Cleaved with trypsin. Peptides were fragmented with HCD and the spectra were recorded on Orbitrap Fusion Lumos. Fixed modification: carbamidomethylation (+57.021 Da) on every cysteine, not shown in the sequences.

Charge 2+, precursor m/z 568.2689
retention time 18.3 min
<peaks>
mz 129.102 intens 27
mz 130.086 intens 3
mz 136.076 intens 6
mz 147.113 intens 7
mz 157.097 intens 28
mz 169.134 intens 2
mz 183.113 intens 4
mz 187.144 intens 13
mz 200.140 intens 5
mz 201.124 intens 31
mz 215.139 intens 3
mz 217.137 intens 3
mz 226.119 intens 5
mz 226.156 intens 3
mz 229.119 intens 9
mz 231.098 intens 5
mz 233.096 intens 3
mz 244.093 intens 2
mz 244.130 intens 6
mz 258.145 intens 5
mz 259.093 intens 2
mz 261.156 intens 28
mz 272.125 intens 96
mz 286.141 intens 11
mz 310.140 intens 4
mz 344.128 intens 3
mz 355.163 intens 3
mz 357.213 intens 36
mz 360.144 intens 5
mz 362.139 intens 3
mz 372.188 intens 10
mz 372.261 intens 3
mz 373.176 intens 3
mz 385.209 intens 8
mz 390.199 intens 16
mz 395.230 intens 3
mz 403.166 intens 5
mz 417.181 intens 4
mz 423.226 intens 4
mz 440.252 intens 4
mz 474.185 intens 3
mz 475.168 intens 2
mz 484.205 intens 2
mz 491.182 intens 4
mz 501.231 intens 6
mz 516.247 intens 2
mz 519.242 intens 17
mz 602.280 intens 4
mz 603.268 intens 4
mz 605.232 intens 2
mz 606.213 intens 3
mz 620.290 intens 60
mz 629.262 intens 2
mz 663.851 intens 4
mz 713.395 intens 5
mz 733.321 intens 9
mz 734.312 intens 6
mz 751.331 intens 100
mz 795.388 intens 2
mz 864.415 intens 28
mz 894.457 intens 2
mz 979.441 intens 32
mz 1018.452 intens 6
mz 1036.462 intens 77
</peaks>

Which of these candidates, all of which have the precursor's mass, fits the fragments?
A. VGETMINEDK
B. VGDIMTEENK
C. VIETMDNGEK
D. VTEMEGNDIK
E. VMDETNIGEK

Answer: B
The matched b and y ions number 5 for A, 13 for B, 2 for C, 3 for D and 2 for E.

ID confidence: high, 99%
Annotated peaks: y6 (751.331), b3 (272.125), y9 (1036.462), y5 (620.290), a4 (357.213), y8 (979.441), DI-CO internal (201.124), y2 (261.156), y7 (864.415), b2 (157.097), a2 (129.102), y4 (519.242), y3 (390.199), GDI internal (286.141), y3-H2O (372.188), y6-H2O (733.321), DI internal (229.119), b4 (385.209), y1 (147.113), y4-H2O (501.231), y9-H2O (1018.452), a3 (244.130), TE internal (231.098), GDIM internal (417.181), MTEE internal (491.182), y5-H2O (602.280), y5-NH3 (603.268), MTE-H2O internal (344.128), MTE internal (362.139), y3-NH3 (373.176), y1-NH3 (130.086), TEEN internal (474.185), MT internal (233.096), b5 (516.247), EE internal (259.093), EN internal (244.093)